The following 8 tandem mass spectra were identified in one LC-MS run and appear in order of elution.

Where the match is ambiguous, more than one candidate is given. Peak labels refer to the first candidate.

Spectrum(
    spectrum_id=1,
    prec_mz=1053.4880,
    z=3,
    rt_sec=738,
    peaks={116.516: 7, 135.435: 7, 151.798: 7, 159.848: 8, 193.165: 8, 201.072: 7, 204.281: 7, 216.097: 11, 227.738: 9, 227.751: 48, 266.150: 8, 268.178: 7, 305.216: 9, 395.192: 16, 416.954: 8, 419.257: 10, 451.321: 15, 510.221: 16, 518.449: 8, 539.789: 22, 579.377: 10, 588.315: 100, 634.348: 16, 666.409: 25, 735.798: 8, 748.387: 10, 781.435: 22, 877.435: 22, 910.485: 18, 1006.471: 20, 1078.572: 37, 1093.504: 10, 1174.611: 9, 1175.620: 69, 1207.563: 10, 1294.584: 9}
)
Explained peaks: y1 +K[+304.2071] (451.321); y2 +Q (579.377); y3 +S (666.409); y4 +D (781.435); y5 +E (910.485); y7 +PA (1078.572); y7++ (539.789); y8 +P (1175.620); y8++ (588.315); b1 +[+304.2071]-N (419.257); b4 +GGT (634.348); b5 +N (748.387); b6 +E (877.435); b7 +E (1006.471); b8 +S (1093.504); b9 +N (1207.563); b10 +S (1294.584); int TN (216.097); int PPA (266.150); int PPAE (395.192); int PPAED (510.221); cleaved tag (305.216)
Proposed sequence: [+304.2071]-NGGTNEESNSSGNTNTDPPAEDSQK[+304.2071] (high, 99%)
Elemental formula: C113[13C]14H202N34[15N]4O55
Calculated mass: 3157.4529 Da
Error: -3.4 ppm

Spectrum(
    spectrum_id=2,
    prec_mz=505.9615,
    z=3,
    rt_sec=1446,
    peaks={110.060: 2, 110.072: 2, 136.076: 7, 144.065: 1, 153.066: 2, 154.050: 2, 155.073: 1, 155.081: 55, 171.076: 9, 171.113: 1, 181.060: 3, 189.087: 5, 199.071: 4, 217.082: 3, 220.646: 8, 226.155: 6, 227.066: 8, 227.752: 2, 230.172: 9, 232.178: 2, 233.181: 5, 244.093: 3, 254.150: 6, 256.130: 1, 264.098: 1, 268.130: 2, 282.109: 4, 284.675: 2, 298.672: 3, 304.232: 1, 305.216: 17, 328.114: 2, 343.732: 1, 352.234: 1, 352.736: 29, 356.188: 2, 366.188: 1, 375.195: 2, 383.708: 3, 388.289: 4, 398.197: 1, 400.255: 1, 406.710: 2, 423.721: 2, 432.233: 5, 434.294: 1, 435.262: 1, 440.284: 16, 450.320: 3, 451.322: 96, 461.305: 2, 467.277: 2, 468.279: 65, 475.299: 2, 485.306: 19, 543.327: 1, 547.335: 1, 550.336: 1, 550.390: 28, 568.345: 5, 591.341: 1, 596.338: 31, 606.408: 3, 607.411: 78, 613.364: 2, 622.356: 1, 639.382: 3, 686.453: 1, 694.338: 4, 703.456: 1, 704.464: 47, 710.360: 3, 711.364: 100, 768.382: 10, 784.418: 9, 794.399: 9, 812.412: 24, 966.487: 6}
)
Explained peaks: y1 +K[+304.2071] (451.322); y2 +V (550.390); y3 +G (607.411); y4 +P (704.464); y4++ (352.736); b1 +[+304.2071]-Y (468.279); b2 +Q (596.338); b3 +D (711.364); b4 +T (812.412); b6 +PG (966.487); y1-NH3 (434.294); y4-H2O (686.453); b3-NH3 (694.338); b4-H2O (794.399); a1 (440.284); a2 (568.345); a4 (784.418); int PG (155.081); int DT-CO (189.087); int DT-H2O (199.071); int DT (217.082); int QD (244.093); int PGV (254.150); int TPG (256.130); Imm-Y (136.076); cleaved tag (305.216)
Proposed sequence: [+304.2071]-YQDTPGVK[+304.2071] (high, 99%)
Elemental formula: C56[13C]14H112N12[15N]4O20
Calculated mass: 1514.8590 Da
Error: +2.4 ppm

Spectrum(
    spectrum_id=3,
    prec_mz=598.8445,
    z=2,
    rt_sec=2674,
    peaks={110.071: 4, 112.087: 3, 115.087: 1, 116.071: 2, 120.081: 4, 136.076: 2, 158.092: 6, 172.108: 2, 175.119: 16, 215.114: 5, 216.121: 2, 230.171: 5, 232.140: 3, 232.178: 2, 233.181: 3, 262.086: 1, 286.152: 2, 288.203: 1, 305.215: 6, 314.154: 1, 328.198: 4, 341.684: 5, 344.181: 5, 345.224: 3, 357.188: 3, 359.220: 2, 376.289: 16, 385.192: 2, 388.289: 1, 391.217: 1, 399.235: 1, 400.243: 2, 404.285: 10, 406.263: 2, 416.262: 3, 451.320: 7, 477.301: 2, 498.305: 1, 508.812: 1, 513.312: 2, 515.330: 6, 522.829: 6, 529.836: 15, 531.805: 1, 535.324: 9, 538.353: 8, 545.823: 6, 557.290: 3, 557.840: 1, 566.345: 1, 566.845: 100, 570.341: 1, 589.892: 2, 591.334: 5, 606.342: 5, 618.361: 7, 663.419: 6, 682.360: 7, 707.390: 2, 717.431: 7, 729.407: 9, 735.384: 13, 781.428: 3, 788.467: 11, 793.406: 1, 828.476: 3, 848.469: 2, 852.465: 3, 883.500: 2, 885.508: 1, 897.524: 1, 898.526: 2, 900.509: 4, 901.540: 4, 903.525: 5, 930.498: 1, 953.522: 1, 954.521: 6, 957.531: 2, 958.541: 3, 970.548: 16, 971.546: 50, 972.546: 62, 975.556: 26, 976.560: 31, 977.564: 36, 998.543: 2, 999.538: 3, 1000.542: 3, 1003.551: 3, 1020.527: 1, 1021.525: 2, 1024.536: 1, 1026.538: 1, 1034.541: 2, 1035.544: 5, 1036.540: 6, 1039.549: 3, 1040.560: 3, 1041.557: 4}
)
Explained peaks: y1 +R (175.119); y2 +G (232.140); y3 +L (345.224); y4 +A (416.262); y5 +V (515.330); y7 +MM[+15.9949] (793.406); b1 +[+304.2071]-V (404.285); b2 +M (535.324); b3 +M[+15.9949] (682.360); b4 +V (781.428); b5 +A (852.465); y1-NH3 (158.092); y2-NH3 (215.114); y3-NH3 (328.198); y4-NH3 (399.235); y5-NH3 (498.305); y7-CH4SO (729.407); b3-CH4SO (618.361); b4-CH4SO (717.431); b5-CH4SO (788.467); a1 (376.289); p-CH4SO++ (566.845); Imm-R-NH3 (112.087); cleaved tag (305.215)
Proposed sequence: [+304.2071]-VMM[+15.9949]VALGR (fairly high, 90%)
Elemental formula: C45[13C]7H94N12[15N]2O13S2
Calculated mass: 1195.6742 Da
Error: +0.2 ppm

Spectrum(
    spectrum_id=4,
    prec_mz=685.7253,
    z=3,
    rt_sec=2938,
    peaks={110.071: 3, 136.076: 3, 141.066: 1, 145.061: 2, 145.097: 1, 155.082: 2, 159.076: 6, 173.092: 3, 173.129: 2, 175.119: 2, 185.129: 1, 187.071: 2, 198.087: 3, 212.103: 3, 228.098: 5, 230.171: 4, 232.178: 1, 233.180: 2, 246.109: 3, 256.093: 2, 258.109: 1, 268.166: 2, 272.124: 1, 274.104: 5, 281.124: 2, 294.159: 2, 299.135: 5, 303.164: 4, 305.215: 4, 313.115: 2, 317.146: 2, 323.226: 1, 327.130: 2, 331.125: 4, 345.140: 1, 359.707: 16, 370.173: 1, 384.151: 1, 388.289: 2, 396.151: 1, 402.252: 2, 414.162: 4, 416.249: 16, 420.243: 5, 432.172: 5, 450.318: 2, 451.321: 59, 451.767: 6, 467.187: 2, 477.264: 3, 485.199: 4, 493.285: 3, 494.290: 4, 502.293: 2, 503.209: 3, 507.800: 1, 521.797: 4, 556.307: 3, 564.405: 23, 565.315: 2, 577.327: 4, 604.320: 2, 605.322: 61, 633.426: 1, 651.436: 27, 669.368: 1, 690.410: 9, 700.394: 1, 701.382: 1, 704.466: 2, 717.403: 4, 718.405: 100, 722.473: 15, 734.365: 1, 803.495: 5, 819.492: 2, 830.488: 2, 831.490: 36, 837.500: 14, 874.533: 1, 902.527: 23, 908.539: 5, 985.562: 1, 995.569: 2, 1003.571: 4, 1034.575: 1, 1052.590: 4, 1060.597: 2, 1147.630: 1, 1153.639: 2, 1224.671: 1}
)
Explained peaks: y1 +K[+304.2071] (451.321); y2 +I (564.405); y3 +S (651.436); y4 +A (722.473); y5 +D (837.500); y6 +A (908.539); y7 +S (995.569); y8 +G (1052.590); y9 +T (1153.639); y9++ (577.327); y10 +A (1224.671); b1 +[+304.2071]-D (420.243); b2 +G (477.264); b3 +Q (605.322); b4 +L (718.405); b5 +I (831.490); b6 +A (902.527); b7 +T (1003.571); b8 +G (1060.597); b9 +S (1147.630); y3-H2O (633.426); y4-H2O (704.466); y5-H2O (819.492); y8-H2O (1034.575); b4-H2O (700.394); b4-NH3 (701.382); b7-H2O (985.562); a4 (690.410); a5 (803.495); a6 (874.533); int TG-H2O (141.066); int GS (145.061); int AT-CO (145.097); int AT-H2O (155.082); int TG (159.076); int AT (173.092); int IA (185.129); int AD (187.071); int TGS-H2O (228.098); int TGS (246.109); int SAD-H2O (256.093); int ADA (258.109); int SAD (274.104); int ATGS (317.146); int GSAD (331.125); int SADA (345.140); cleaved tag (305.215)
Proposed sequence: [+304.2071]-DGQLIATGSADASIK[+304.2071] (high, 99%)
Elemental formula: C76[13C]14H153N19[15N]4O30
Calculated mass: 2054.1505 Da
Error: +1.7 ppm

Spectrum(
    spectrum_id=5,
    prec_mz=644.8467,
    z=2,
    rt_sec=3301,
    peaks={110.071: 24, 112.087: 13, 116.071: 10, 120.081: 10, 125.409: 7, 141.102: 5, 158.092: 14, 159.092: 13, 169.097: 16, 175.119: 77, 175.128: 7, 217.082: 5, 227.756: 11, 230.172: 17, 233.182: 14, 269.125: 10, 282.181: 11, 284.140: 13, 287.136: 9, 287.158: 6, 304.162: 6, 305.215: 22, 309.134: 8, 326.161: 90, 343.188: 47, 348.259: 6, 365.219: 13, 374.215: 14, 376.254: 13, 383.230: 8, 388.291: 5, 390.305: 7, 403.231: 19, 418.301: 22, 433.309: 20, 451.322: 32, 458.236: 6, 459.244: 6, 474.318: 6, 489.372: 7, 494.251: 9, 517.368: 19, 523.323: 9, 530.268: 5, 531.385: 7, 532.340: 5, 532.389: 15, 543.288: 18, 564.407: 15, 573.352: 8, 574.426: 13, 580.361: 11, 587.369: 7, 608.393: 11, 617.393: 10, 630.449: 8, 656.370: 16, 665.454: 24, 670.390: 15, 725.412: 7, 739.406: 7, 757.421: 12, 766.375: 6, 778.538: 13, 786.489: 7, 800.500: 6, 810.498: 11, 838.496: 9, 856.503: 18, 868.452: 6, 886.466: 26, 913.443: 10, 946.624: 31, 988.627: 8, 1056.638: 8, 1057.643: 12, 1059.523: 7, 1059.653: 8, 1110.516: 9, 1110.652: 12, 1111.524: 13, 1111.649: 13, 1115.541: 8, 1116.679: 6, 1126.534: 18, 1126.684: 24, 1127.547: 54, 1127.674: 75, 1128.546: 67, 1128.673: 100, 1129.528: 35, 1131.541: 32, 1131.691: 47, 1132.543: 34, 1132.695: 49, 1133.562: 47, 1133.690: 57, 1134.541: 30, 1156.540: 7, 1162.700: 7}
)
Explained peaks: y1 +R (175.119); y2 +E (304.162); y3 +V (403.231); y6 +FSE (766.375); y7 +F (913.443); b1 +[+304.2071]-A (376.254); b2 +F (523.323); b3 +F (670.390); b4 +S (757.421); b5 +E (886.466); y1-NH3 (158.092); y2-NH3 (287.136); b4-H2O (739.406); b5-H2O (868.452); a1 (348.259); Imm-R-NH3 (112.087); Imm-F (120.081); cleaved tag (305.215)
Proposed sequence: [+304.2071]-AFFSEVER (fairly high, 90%)
Elemental formula: C53[13C]7H90N12[15N]2O17
Calculated mass: 1287.6784 Da
Error: +0.4 ppm

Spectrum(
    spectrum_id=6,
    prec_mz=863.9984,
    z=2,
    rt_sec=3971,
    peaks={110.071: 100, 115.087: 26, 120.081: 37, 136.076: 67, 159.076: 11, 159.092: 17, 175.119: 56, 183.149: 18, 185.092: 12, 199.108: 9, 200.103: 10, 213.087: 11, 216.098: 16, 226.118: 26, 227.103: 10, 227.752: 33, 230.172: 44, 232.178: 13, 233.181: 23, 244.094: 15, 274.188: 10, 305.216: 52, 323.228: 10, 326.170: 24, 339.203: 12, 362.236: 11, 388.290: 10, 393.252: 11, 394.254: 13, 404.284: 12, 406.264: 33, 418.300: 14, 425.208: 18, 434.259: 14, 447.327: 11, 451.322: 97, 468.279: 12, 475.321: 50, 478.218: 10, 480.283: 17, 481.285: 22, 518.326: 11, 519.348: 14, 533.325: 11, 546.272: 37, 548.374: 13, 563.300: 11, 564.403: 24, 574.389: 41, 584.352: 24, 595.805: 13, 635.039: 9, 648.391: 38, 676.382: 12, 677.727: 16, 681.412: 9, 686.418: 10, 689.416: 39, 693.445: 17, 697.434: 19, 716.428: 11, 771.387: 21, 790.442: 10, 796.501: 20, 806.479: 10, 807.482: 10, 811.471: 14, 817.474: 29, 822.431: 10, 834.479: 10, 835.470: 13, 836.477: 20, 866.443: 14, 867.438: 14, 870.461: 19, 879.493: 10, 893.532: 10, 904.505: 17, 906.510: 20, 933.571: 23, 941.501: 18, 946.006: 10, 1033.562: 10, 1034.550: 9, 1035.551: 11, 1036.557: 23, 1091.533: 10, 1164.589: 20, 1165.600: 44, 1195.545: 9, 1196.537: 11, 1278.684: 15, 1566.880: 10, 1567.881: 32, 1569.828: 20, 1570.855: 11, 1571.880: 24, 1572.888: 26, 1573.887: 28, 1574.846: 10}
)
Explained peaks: y1 +K[+304.2071] (451.322); y2 +I (564.403); y3 +E (693.445); y5 +AE (893.532); b1 +[+304.2071]-T (406.264); b2 +I (519.348); b3 +E (648.391); b4 +W (834.479); b6 +AE (1034.550); a4 (806.479); Imm-W (159.092); cleaved tag (305.216); a4 M+1 (807.482); b6 M+1 (1035.551)
Proposed sequence: [+304.2071]-TIEWAEEIK[+304.2071] (fairly high, 90%)
Elemental formula: C67[13C]14H129N13[15N]4O23
Calculated mass: 1725.9798 Da
Error: +1.4 ppm

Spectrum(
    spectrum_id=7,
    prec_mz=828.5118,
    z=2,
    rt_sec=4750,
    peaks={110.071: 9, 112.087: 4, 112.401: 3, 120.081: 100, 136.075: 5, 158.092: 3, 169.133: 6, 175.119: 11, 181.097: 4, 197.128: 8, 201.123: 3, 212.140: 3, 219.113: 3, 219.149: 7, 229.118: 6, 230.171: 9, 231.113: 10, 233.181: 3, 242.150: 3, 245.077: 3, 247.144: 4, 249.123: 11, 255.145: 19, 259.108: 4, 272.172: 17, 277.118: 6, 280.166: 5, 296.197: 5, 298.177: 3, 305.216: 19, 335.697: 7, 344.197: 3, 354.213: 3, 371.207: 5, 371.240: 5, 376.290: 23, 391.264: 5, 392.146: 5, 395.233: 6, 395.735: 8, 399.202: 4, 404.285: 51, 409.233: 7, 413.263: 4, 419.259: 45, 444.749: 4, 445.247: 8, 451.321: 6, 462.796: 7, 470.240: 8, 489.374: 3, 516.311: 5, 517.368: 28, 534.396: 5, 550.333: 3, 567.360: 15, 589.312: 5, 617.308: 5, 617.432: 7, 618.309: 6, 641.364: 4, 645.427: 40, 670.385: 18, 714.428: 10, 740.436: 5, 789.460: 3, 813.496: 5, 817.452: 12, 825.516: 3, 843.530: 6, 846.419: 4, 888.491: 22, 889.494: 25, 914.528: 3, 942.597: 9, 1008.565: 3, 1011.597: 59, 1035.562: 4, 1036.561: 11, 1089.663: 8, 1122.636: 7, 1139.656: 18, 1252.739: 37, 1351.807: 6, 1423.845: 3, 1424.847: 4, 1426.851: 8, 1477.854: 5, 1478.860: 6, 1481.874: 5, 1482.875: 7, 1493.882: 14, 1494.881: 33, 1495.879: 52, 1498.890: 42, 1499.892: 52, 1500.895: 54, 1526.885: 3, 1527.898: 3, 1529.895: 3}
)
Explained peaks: y1 +R (175.119); y2 +P (272.172); y3 +V (371.240); y5 +PV (567.360); y6 +F (714.428); y7 +V (813.496); y9 +PT (1011.597); y10 +Q (1139.656); y11 +L (1252.739); b1 +[+304.2071]-V (404.285); b2 +L (517.368); b3 +Q (645.427); b5 +PT (843.530); b6 +V (942.597); b7 +F (1089.663); y1-NH3 (158.092); y2-NH3 (255.145); y3-NH3 (354.213); y5-NH3 (550.333); y10-NH3 (1122.636); b5-H2O (825.516); a1 (376.290); a2 (489.374); a3 (617.432); int PV-CO (169.133); int PV (197.128); int TV (201.123); int VF-CO (219.149); int LQ (242.150); int VF (247.144); int PTV-H2O (280.166); int PVV (296.197); int PTV (298.177); int VFP (344.197); int PTVF (445.247); int PTVFPV (641.364); Imm-R-NH3 (112.087); Imm-F (120.081); cleaved tag (305.216)
Proposed sequence: [+304.2071]-VLQPTVFPVVPR (high, 99%)
Elemental formula: C73[13C]7H131N17[15N]2O18
Calculated mass: 1655.0095 Da
Error: -0.3 ppm

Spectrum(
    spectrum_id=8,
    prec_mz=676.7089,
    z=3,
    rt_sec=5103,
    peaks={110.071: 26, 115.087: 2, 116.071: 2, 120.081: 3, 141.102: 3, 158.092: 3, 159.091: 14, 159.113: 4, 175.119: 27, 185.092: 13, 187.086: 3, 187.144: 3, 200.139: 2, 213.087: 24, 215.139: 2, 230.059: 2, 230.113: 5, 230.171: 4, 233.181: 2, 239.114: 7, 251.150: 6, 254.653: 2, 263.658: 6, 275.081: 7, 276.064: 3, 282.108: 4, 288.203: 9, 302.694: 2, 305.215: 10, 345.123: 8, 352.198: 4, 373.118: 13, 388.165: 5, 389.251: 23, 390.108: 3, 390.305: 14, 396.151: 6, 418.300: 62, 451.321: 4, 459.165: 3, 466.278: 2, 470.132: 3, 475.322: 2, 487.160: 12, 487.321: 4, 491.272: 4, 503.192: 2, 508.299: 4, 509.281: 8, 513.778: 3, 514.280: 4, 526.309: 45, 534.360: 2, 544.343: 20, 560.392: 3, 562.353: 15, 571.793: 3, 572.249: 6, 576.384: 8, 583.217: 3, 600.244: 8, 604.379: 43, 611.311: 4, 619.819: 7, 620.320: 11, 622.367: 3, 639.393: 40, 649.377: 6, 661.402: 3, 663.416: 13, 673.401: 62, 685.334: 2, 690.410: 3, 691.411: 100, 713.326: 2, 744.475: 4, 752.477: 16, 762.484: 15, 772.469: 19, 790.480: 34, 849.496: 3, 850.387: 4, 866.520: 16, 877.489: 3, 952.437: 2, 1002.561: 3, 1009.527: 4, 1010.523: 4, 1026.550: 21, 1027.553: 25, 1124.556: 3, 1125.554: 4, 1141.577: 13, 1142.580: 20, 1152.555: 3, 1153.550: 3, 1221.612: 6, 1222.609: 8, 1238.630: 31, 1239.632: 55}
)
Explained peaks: y1 +R (175.119); y2 +L (288.203); y3 +T (389.251); y4 +H (526.309); y4++ (263.658); y5 +L (639.393); y6 +L (752.477); y7 +N (866.520); y8 +C[+57.0215] (1026.550); y8++ (513.778); y9 +D (1141.577); y10 +P (1238.630); y10++ (619.819); b1 +[+304.2071]-L (418.300); b2 +W (604.379); b3 +S (691.411); b4 +V (790.480); b6 +PD (1002.561); y1-NH3 (158.092); y4-H2O (508.299); y4-NH3 (509.281); y4-H2O++ (254.653); y5-NH3 (622.367); y7-NH3 (849.496); y8-NH3 (1009.527); y9-NH3 (1124.556); y10-NH3 (1221.612); y10-NH3++ (611.311); b3-H2O (673.401); b4-H2O (772.469); a1 (390.305); a2 (576.384); a3 (663.416); a4 (762.484); int PD-CO (185.092); int TL-CO (187.144); int PD (213.087); int TL (215.139); int HT (239.114); int LH (251.150); int C[+57.0215]N (275.081); int DC[+57.0215] (276.064); int LHT (352.198); int PDC[+57.0215] (373.118); int C[+57.0215]NL (388.165); int DC[+57.0215]N (390.108); int PDC[+57.0215]N (487.160); int DC[+57.0215]NL (503.192); int PDC[+57.0215]NL (600.244); int PDC[+57.0215]NLL (713.326); Imm-H (110.071); Imm-W (159.091); cleaved tag (305.215); y8++ M+1 (514.280); y8-NH3 M+1 (1010.523); y8 M+1 (1027.553); y9-NH3 M+1 (1125.554); y10-NH3 M+1 (1222.609)
Proposed sequence: [+304.2071]-LWSVPDC[+57.0215]NLLHTLR (high, 99%)
Elemental formula: C85[13C]7H147N23[15N]2O24S
Calculated mass: 2027.0947 Da
Error: +5.0 ppm

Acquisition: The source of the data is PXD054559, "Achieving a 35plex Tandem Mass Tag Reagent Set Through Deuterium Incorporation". Origin (species): Homo sapiens. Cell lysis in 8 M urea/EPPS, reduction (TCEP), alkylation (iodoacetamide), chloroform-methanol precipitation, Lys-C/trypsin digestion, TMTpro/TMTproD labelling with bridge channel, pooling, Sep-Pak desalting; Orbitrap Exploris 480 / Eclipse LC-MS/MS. Digestion protease: trypsin. Fragmentation | HCD.